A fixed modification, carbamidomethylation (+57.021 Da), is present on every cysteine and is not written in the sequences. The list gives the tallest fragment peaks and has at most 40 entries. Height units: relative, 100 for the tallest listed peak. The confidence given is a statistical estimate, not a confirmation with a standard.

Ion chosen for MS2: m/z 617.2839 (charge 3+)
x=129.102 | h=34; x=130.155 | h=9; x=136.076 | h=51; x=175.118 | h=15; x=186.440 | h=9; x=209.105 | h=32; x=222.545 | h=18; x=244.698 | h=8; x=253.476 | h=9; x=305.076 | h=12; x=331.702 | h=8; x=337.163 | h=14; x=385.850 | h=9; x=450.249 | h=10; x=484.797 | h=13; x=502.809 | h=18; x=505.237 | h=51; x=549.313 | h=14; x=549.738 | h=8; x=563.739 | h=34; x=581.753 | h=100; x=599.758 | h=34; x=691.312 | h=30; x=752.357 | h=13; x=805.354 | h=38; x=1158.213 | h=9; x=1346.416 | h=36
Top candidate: AHQLVM[Oxidation]EGYNWSQDR - 99%
Modifications: oxidation on M6
Molecular formula: C79H116N24O26S
Error: +4.6 ppm
Backbone bonds with an ion: 8 of 14
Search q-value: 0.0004
Protein: Serine/threonine-protein phosphatase (SMACR_04756, A0A8S9A0V7)
Protein positions: 258-272
Protein's organism: Sordaria macrospora
Neutral mass: 1848.830 Da
Ion assignments:
  136.076 Imm-Y
  505.237 y4
  805.354 y6
  209.105 b2
  691.312 y5
  175.118 y1
  337.163 b3
  549.313 b5
  450.249 b4

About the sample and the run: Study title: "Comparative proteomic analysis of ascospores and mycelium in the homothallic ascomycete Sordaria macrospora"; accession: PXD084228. organism=Sordaria macrospora. Conditions of this sample: genotype: wild type; medium: SWG medium. For digestion, trypsin was used. Mass spectrometer Q Exactive HF, fragmentation HCD.